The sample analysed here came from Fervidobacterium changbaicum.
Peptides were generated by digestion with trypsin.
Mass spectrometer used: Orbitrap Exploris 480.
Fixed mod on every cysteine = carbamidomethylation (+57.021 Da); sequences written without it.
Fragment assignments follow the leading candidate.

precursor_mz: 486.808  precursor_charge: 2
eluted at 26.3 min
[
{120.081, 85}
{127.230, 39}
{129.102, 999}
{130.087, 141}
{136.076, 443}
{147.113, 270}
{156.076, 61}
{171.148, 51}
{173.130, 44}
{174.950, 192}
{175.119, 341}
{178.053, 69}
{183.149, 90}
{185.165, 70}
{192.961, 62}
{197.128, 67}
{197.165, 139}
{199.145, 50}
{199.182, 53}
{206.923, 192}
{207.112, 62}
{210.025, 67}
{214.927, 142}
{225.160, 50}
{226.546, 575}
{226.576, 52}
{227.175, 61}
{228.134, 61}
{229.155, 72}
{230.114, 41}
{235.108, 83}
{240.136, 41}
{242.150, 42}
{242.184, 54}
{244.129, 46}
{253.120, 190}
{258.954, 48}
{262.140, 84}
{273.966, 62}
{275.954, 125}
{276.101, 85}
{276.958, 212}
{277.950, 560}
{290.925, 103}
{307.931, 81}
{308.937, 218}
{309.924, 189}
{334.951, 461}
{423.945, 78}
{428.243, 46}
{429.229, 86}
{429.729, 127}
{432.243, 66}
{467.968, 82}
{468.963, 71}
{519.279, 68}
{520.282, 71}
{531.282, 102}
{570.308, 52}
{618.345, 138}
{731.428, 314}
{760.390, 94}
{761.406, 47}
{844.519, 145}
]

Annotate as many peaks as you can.
147.113: y1 | 262.140: y2 | 432.243: y4 | 519.279: y5 | 618.345: y6 | 731.428: y7 | 844.519: y8 | 242.184: b2 | 129.102: y1-18 | 130.087: y1-17 | 244.129: y2-18 | 225.160: b2-17

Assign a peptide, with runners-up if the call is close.
KIIVSGIDK - 99%

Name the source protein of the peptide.
Large ribosomal subunit protein uL6 (rplF, A0ABX5QRQ6), residues 137 to 145.

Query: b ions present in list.
b2.

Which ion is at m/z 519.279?
The peak at m/z 519.279 is assigned to y5, which represents the last 5 residues (SGIDK), charge 1+.